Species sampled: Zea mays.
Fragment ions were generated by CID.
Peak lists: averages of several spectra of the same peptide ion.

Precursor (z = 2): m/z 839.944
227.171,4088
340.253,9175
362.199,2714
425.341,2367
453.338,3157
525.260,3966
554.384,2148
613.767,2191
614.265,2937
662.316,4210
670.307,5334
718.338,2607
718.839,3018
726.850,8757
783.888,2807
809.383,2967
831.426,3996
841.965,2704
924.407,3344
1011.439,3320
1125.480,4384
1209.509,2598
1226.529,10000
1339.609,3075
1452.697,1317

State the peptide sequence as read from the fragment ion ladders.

The neutral mass of the precursor (m/z 839.944, 2+) is 1677.873 Da.

The y series goes from the C-terminus, and its starting value is water plus a proton (19.018):
y 362.199: +343.181 = an unread stretch
y 525.260: +163.061 = Y
y 662.316: +137.056 = H
y 809.383: +147.067 = F
y 924.407: +115.024 = D
y 1011.439: +87.032 = S
y 1125.480: +114.041 = N
y 1226.529: +101.049 = T
y 1339.609: +113.080 = L/I
y 1452.697: +113.088 = L/I
Last y ion to MH+: 226.18 = possibly L/I + L/I

b series, read from the N-terminus, starting from a proton (1.007):
b2 227.171: +226.164 = possibly L/I + L/I
b3 340.253: +113.082 = L/I
b4 453.338: +113.085 = L/I
b5 554.384: +101.046 = T

These steps get as far as (226.164 Da)LLTNSDFHY(343.181 Da), leaving the gaps open. L = Leu or Ile.

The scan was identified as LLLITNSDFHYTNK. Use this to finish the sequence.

226.164 = LL (calculated 226.168)
343.181 = TNK (calculated 343.186)
The peptide's calculated mass is 1677.873 Da.

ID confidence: 0.99
Fragment matches: {"b2+": 227.171, "b3+": 340.253, "y3+": 362.199, "a4+": 425.341, "b4+": 453.338, "y4+": 525.260, "b5+": 554.384, "y10++": 613.767, "y10++ iso1": 614.265, "y5+": 662.316, "y11++": 670.307, "y12-NH3++": 718.338, "y12-NH3++ iso1": 718.839, "y12++": 726.850, "y6+": 809.383, "p-NH3++": 831.426, "y7+": 924.407, "y8+": 1011.439, "y9+": 1125.480, "y10-NH3+": 1209.509, "y10+": 1226.529, "y11+": 1339.609, "y12+": 1452.697}